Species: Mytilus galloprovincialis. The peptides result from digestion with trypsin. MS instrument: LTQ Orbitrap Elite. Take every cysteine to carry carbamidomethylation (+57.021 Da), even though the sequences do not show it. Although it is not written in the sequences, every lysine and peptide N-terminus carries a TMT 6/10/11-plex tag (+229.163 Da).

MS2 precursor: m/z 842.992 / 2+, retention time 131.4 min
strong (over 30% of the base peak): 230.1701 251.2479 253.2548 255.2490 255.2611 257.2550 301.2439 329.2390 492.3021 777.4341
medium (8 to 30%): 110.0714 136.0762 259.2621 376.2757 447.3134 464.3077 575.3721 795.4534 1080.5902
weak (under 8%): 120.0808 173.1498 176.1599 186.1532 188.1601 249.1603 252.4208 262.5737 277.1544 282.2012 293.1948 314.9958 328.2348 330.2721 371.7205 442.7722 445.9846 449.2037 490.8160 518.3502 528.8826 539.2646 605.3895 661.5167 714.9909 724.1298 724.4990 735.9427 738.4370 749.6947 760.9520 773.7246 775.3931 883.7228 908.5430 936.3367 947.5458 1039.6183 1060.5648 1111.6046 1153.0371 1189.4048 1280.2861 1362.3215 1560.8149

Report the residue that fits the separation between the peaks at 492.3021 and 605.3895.
The spacing of 113.0874 matches leucine or isoleucine (L/I), whose residue mass is 113.0841.

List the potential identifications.
  VYIGDLGYGAAK | high, 99%

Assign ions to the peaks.
immonium Y (136.08) | tag ion (230.17) | a_1 (301.24) | b_1 (329.24) | y_1 (376.28) | y_2 (447.31) | YIGD internal (449.20) | a_2 (464.31) | b_2 (492.30) | y_3 (518.35) | y_4 (575.37) | b_3 (605.39) | y_5 (738.44) | b_5 (777.43) | y_6 (795.45) | y_7 (908.54) | b_7 (947.55) | y_9 (1080.59)

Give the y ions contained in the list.
y1, y2, y3, y4, y5, y6, y7 and y9.